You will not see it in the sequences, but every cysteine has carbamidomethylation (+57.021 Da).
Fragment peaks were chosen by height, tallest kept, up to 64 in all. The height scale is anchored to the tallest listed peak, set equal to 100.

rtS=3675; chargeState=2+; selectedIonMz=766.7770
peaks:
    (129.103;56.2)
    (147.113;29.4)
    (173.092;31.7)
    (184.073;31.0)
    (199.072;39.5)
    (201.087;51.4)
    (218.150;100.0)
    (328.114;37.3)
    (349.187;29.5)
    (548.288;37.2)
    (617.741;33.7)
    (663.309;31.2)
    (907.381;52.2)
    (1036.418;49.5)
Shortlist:
- AES(ph)EEDEDAQMAK [very strong]
Theoretical neutral mass: 1531.5385 Da
Error: +0.6 ppm
Bonds covered: 8 of 12
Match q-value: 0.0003
From protein: Oxysterol-binding protein (obr-1, A7DTF2)
Species: Caenorhabditis elegans
Precursor neutral mass: 1531.539 Da
Residues whose order the peaks leave open: A1-E2, S3-E4, D6-E7, A9-Q10
Annotation: 129.103 y1-H2O+ | 147.113 y1+ | 173.092 a2+ | 201.087 b2+ | 218.150 y2+ | 349.187 y3+ | 548.288 y5+ | 617.741 y11-H3PO4++ | 663.309 y6+ | 907.381 y8+ | 1036.418 y9+

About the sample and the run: The sample comes from Caenorhabditis elegans. Conditions of this sample: material: whole animals, neuronal proteins labelled by TurboID; genotype: pan-neuronal pkc-1(A160E) gain of function; pan-neuronal TurboID; time: young adult; extract: streptavidin-enriched proteins, phosphopeptides. Digestion was done with trypsin. Tandem mass spectra were obtained on Q Exactive HF by means of HCD fragmentation.